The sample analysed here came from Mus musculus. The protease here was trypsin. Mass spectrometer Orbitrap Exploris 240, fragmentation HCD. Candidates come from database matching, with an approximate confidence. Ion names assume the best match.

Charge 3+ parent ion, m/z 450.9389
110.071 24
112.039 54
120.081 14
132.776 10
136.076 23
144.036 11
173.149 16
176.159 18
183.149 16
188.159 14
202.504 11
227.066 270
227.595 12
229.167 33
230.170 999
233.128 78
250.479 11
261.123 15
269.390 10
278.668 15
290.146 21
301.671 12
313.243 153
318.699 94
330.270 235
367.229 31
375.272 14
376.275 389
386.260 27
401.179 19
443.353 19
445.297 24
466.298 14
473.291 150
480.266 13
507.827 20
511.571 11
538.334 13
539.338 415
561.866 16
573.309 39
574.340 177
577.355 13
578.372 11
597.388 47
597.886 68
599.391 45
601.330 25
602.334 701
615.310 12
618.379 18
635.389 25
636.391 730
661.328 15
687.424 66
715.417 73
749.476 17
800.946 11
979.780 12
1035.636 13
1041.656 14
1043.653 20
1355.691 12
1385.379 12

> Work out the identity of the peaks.
136.076 (immonium Y), 227.066 (b2-H2O), 230.170 (whole tag), 233.128 (internal PY-CO), 261.123 (internal PY), 301.671 (b3^2), 318.699 (y3^2), 376.275 (y1), 445.297 (internal DK[TMT6plex]-CO), 473.291 (internal DK[TMT6plex]), 539.338 (y2), 574.340 (a3), 602.334 (b3), 618.379 (y3-H2O), 636.391 (y3), 687.424 (a4), 715.417 (b4), 749.476 (y4)

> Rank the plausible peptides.
[Acetyl]-SDK[TMT6plex]LPYK[TMT6plex] (probable)